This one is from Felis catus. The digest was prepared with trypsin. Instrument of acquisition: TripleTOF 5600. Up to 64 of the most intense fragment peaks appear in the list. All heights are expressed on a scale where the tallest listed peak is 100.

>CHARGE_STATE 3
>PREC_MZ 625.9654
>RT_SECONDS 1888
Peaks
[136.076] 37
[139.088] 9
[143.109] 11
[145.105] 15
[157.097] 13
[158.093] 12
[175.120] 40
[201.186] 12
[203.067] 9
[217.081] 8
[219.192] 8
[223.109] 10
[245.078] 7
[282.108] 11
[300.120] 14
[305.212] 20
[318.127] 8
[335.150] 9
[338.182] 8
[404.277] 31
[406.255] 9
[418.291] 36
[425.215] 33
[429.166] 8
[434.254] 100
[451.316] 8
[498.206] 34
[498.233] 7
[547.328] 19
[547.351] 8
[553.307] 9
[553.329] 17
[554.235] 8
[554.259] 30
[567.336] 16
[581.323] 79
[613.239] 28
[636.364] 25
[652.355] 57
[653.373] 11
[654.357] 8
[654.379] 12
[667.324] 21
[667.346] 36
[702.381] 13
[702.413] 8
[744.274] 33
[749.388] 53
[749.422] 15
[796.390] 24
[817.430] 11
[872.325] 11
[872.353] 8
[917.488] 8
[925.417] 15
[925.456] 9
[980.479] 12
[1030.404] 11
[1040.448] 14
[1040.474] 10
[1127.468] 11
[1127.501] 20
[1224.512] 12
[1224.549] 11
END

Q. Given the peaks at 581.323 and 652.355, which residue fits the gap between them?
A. Spacing 71.032 -> alanine (A), residue mass 71.037.

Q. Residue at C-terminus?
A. The residue is arginine (R).

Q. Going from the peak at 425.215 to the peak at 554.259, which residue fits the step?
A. A difference of 129.044 is observed; it matches glutamate (E), residue mass 129.043.

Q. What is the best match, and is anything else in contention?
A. (itraq8)-EFAPSDEELESYR (prob. 99%)

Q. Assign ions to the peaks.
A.
- 175.12: y1
- 338.18: y2
- 425.22: y3
- 554.26: y4
- 667.35: y5
- 796.39: y6
- 925.42: y7
- 1040.45: y8
- 1127.50: y9
- 1224.55: y10
- 434.25: b1
- 581.32: b2
- 652.36: b3
- 749.42: b4
- 158.09: y1-17
- 406.26: a1
- 553.33: a2
- 203.07: int. SD
- 217.08: int. ES
- 245.08: int. DE
- 282.11: int. PSD-18
- 300.12: int. PSD
- 429.17: int. PSDE
- 136.08: Y immonium
- 305.21: intact tag